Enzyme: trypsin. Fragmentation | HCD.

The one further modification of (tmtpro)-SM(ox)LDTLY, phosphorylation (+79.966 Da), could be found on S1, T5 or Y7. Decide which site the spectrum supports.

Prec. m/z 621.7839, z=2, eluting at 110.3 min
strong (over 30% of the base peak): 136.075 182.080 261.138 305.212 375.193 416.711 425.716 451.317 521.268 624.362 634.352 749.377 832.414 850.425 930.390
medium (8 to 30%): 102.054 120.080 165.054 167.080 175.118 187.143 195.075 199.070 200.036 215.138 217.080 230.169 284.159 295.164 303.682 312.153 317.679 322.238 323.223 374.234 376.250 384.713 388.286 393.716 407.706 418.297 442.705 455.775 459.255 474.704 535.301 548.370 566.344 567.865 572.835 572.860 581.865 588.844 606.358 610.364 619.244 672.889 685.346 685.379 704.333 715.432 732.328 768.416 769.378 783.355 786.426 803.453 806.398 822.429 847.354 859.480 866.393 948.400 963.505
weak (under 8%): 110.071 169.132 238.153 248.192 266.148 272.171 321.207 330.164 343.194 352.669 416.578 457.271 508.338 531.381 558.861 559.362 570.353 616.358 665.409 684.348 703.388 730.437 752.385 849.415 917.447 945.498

Evidence: b2 at 619.244, b3 at 732.328 and b4 at 847.354. Fits S1. Does not fit T5. Ion evidence (y1 at 182.080, b3 at 732.328 and b4 at 847.354) fits S1, not Y7. The site is S1, and the peptide is written (tmtpro)-S(ph)M(ox)LDTLY.

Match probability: 99%
Ion assignments: 182.080 y1; 295.164 y2; 619.244 b2; 732.328 b3; 847.354 b4; 948.400 b5; 521.268 b2-H3PO4; 634.352 b3-H3PO4; 749.377 b4-H3PO4; 783.355 b4-CH4SO; 850.425 b5-H3PO4; 930.390 b5-H2O; 963.505 b6-H3PO4; 704.333 a3; 312.153 int(LDT-H2O); 330.164 int(LDT); 136.075 imm. Y; 305.212 tag ion